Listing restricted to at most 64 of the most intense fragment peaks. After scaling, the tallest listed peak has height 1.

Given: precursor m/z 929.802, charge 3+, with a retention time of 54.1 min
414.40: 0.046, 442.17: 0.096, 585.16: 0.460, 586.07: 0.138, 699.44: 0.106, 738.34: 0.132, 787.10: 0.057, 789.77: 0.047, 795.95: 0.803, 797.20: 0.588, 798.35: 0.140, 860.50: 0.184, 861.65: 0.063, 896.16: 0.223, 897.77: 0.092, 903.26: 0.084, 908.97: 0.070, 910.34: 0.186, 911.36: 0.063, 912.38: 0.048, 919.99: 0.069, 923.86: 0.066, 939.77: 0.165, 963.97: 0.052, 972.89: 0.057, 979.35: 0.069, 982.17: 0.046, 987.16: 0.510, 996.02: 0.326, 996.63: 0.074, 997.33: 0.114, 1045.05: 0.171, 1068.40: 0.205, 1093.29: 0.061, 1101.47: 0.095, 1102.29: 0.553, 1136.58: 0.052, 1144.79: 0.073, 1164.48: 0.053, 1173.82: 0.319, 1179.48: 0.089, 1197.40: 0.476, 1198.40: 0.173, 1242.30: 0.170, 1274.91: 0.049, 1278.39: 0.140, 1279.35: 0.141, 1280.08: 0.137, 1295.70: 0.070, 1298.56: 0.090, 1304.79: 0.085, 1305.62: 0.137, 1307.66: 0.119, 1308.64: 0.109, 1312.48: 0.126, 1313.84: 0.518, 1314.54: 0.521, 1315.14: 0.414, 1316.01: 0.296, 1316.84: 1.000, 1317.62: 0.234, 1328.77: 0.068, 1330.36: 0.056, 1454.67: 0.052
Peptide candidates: {"[TMTpro]-HGSLGSSIK[TMTpro]DEASLPDC[Methylthio]SSSR": "99%"}
Mods: a TMTpro tag on the N-terminus, a TMTpro tag on K9 and methylthio (MMTS) blocking on C17
Share of listed intensity explained: 51%
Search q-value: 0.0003
Source protein: Myocardin-related transcription factor B (MRTFB, Q9ULH7)
Protein's organism: Homo sapiens
Stretches of unproven order: G2-S3, G5-S6, S7-K9, P15-D16, C17-R21
What each peak is: 442.17 b1 | 585.16 y5 | 586.07 y5+i | 699.44 b4 | 738.34 b5-18 or b9(2+) | 787.10 b10-18(2+) | 795.95 b10(2+) | 860.50 b11(2+) | 896.16 b12(2+) | 910.34 y8 | 911.36 y8+i | 923.86 p-18(3+) | 939.77 b13(2+) | 963.97 y15-18(2+) | 972.89 y15(2+) | 979.35 y9-18 | 987.16 b14-18(2+) | 996.02 b14(2+) | 997.33 y9 | 1045.05 y17(2+) or b15(2+) | 1068.40 y10 | 1101.47 y18(2+) | 1102.29 b16(2+) | 1164.48 y20-18(2+) | 1173.82 y20(2+) | 1179.48 y11-18 | 1197.40 y11 | 1198.40 y11+i | 1298.56 b20-17(2+) or b20-18(2+) | 1312.48 y12

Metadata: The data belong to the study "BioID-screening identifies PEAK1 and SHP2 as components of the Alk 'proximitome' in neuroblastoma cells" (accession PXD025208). The sample was obtained from Homo sapiens. Recorded for this sample: strain: neuroblastoma cell line expressing inducible ALK-BirA*; material: cells; extract: streptavidin pull-down of biotinylated proteins. The protease here was trypsin. Measured on Orbitrap Fusion Lumos (CID). Low-resolution MS/MS; allow 0.5 m/z on fragment masses.